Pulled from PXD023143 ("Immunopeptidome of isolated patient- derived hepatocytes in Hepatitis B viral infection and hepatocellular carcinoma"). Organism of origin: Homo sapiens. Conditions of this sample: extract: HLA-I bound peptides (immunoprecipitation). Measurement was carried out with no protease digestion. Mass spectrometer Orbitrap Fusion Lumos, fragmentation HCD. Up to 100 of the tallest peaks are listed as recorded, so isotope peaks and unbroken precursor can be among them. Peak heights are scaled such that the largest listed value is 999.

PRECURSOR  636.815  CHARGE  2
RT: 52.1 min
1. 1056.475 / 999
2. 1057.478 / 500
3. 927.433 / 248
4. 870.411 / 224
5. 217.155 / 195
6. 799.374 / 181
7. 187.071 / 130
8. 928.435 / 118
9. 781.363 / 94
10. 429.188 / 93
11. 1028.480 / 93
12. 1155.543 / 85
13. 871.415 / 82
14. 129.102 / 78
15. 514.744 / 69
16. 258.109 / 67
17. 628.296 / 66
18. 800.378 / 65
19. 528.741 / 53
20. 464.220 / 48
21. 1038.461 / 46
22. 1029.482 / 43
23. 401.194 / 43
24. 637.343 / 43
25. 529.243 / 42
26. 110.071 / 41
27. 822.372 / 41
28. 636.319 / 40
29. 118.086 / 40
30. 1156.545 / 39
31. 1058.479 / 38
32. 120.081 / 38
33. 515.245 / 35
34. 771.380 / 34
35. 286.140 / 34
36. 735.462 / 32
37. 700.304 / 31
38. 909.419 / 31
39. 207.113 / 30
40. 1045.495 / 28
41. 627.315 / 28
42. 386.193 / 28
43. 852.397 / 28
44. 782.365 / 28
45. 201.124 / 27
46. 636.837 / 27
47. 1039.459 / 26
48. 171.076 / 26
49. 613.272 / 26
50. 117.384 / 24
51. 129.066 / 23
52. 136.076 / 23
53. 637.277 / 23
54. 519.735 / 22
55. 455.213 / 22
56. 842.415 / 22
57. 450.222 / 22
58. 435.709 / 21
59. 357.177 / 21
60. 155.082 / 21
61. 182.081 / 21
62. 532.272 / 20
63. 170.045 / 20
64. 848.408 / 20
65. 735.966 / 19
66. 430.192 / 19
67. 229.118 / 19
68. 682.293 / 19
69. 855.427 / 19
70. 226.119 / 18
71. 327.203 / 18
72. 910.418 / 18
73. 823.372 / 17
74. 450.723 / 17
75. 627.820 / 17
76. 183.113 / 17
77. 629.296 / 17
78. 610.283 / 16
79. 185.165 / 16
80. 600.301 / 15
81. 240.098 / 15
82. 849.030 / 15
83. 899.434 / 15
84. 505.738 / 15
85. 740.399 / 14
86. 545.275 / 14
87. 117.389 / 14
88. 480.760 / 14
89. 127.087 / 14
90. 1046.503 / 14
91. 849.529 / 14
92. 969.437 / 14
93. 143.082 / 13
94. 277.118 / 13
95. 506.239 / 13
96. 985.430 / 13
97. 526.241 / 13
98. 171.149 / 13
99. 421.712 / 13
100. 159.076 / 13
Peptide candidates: {"SFGHPSSVAGEVV": "99%"}
Chemical formula: C56H85N15O19 | Calculated monoisotopic mass: 1271.6146 Da | Cleavages seen: 9 of 12 | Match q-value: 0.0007 | Taxon: Homo sapiens | Observed mass: 1271.615 Da | Order not fixed by the main ion series: S1-H4
Annotation:
| m/z | ion |
|---|---|
| 1056.475 | b11 |
| 1057.478 | b11 isotope |
| 927.433 | b10 |
| 870.411 | b9 |
| 217.155 | y2 |
| 799.374 | b8 |
| 187.071 | internal GE |
| 928.435 | b10 isotope |
| 781.363 | b8-H2O |
| 429.188 | b4 |
| 1028.480 | a11 |
| 1155.543 | b12 |
| 871.415 | b9 isotope |
| 258.109 | internal AGE |
| 628.296 | p-NH3++ |
| 800.378 | b8 isotope |
| 528.741 | b11++ |
| 464.220 | b10++ |
| 1038.461 | b11-H2O |
| 1029.482 | a11 isotope |
| 401.194 | a4 |
| 529.243 | b11++ isotope |
| 110.071 | imm H |
| 118.086 | y1 |
| 1156.545 | b12 isotope |
| 1058.479 | b11 2nd isotope |
| 120.081 | imm F |
| 771.380 | a8 |
| 286.140 | internal GEV |
| 700.304 | b7 |
| 909.419 | b10-H2O |
| 207.113 | a2 |
| 852.397 | b9-H2O |
| 782.365 | b8-H2O isotope |
| 201.124 | internal EV-CO |
| 1039.459 | b11-H2O isotope |
| 613.272 | b6 |
| 129.066 | internal AG |
| 519.735 | b11-H2O++ |
| 455.213 | b10-H2O++ |
| 842.415 | a9 |
| 435.709 | b9++ |
| 357.177 | internal VAGE |
| 430.192 | b4 isotope |
| 229.118 | internal EV |
| 682.293 | b7-H2O |
| 910.418 | b10-H2O isotope |
| 240.098 | internal AGE-H2O |
| 899.434 | a10 |
| 526.241 | b5 |
| 159.076 | internal GE-CO |